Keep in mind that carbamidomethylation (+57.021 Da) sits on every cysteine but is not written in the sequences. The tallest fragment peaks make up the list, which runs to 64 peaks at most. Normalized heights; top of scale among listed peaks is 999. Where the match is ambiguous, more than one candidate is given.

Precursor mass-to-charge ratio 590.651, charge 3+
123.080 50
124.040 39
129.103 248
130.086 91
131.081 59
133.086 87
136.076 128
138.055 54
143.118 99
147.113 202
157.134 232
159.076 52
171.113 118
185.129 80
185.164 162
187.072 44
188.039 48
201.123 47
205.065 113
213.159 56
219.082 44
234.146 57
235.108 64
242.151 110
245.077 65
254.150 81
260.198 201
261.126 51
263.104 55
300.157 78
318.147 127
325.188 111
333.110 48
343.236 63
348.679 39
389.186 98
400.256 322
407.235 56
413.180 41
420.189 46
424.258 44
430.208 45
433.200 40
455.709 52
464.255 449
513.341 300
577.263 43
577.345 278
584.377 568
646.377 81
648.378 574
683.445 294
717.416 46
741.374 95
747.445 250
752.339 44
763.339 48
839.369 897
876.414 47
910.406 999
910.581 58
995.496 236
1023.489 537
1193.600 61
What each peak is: 147.113: y1, 260.198: y2, 407.235: y3, 464.255: y4, 577.345: y5, 648.378: y6, 747.445: y7, 159.076: b2, 430.208: b4, 839.369: b7, 420.189: b7++, 910.406: b8, 455.709: b8++, 1023.489: b9, 1193.600: b11, 129.103: y1-H2O, 130.086: y1-NH3, 343.236: y3-CH4SO, 400.256: y4-CH4SO, 513.341: y5-CH4SO, 584.377: y6-CH4SO, 683.445: y7-CH4SO, 413.180: b4-NH3, 131.081: a2, 995.496: a9, 143.118: internal VA-CO, 157.134: internal AL-CO, 171.113: internal VA, 185.129: internal AL, 185.164: internal LV-CO, 187.072: internal DA, 205.065: internal GM(ox), 213.159: internal LV, 235.108: internal DF-CO, 242.151: internal ALG, 261.126: internal M(ox)L, 263.104: internal DF, 300.157: internal DAL, 318.147: internal LGM(ox), 389.186: internal ALGM(ox)
Match: SARDFFDALVALGM(ox)LK
Est. probability: 0.99
Modified residues: oxidation on M14
Molecular formula: C80H128N20O23S
Explained intensity: 85%
Protein's organism: Nitrospira moscoviensis
Observed mass: 1768.931 Da

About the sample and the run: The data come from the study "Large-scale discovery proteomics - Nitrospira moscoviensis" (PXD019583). The sample was taken from Nitrospira moscoviensis. Digest: trypsin. Instrument = Q Exactive.